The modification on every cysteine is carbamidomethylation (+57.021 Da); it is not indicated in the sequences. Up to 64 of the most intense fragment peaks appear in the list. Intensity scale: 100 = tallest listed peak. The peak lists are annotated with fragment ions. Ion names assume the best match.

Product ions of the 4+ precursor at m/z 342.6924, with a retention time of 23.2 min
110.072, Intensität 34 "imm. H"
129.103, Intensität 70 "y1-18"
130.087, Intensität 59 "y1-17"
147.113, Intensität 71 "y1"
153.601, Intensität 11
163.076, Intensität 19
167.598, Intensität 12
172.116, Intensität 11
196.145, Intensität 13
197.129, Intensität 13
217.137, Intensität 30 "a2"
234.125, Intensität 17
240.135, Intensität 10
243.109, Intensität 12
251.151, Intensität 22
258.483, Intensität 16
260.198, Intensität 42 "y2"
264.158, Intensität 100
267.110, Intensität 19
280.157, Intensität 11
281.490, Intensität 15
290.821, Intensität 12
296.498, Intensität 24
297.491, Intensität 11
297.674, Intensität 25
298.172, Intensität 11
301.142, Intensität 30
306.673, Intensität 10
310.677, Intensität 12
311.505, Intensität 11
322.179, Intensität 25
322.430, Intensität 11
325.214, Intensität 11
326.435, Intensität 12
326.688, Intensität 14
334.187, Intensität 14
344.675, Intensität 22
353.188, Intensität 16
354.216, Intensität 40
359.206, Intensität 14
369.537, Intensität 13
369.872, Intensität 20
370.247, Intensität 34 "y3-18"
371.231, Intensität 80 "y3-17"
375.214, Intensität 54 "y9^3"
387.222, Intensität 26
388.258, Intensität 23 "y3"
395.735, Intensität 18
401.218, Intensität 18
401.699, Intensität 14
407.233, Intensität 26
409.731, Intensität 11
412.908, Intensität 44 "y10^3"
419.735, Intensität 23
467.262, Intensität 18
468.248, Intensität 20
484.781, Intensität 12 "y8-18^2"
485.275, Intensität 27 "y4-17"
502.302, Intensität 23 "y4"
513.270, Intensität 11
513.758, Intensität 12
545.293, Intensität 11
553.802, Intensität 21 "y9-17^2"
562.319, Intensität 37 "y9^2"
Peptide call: MIHEKNINQLK (0.99)
Mods: none
Theoretical neutral mass: 1366.7391 Da
Bond coverage: 6 of 10
Source protein: Tuftelin (TUFT1, Q9NNX1)
Protein's organism: Homo sapiens
Neutral mass: 1366.740 Da

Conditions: The sample material stems from Homo sapiens. Enzyme: trypsin. Tandem mass spectra were obtained by HCD.